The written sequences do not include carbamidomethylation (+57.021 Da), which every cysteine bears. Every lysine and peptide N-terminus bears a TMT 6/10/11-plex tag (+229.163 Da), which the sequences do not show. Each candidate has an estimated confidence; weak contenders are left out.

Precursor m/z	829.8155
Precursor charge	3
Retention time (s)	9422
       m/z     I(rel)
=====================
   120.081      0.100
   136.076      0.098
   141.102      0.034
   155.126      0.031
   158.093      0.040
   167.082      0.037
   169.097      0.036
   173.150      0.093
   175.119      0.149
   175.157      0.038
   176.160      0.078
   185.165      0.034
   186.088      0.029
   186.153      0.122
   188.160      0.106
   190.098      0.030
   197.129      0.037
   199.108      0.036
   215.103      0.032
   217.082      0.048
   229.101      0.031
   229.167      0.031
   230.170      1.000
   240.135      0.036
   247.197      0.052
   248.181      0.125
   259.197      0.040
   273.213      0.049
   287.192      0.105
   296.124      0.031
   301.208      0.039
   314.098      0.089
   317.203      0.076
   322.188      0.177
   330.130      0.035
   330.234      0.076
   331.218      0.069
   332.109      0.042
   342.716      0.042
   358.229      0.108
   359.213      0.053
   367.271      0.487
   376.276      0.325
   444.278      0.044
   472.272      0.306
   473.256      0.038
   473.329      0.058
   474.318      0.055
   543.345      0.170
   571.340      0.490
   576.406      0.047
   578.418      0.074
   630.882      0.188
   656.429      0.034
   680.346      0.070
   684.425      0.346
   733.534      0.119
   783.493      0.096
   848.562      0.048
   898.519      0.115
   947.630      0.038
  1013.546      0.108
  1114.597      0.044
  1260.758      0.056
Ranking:
- GANVLVDDTLPSEVDKK 99%
Modified residues: only the fixed ones
Chemical formula: C101[13C]12H190N23[15N]3O35
Theoretical neutral mass: 2486.4201 Da
Precursor mass error: +1.9 ppm
Share of listed intensity explained: 69%
Backbone bonds with an ion: 14 of 16
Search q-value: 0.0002
Peak assignments: 158.093 = internal AN-28 | 186.088 = internal AN | 215.103 = internal VD | 217.082 = internal DT | 230.170 = tag ion | 259.197 = a1 | 287.192 = b1 | 314.098 = internal DDT-18 | 330.130 = internal VDD | 330.234 = a2 | 332.109 = internal DDT | 358.229 = b2 | 367.271 = y2^2 | 376.276 = y1 | 444.278 = a3 | 472.272 = b3 | 474.318 = y4^2 | 543.345 = a4 | 571.340 = b4 | 630.882 = y7^2 | 656.429 = a5 | 684.425 = b5 | 733.534 = y2 | 783.493 = b6 | 848.562 = y3 | 898.519 = b7 | 947.630 = y4 | 1013.546 = b8 | 1114.597 = b9 | 1260.758 = y7

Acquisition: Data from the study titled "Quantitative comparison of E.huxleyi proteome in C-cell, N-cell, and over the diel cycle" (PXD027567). The sample was sourced from Emiliania huxleyi. Quantitative TMT proteomics of whole-cell Emiliania huxleyi proteome over a 24 hour light/dark cycle, and comparing calcifying C-cells with non-calcifying N-cells. The design samples time points across the diel cycle. The enzyme used for digestion was trypsin. Spectra were recorded on Q Exactive HF using HCD fragmentation.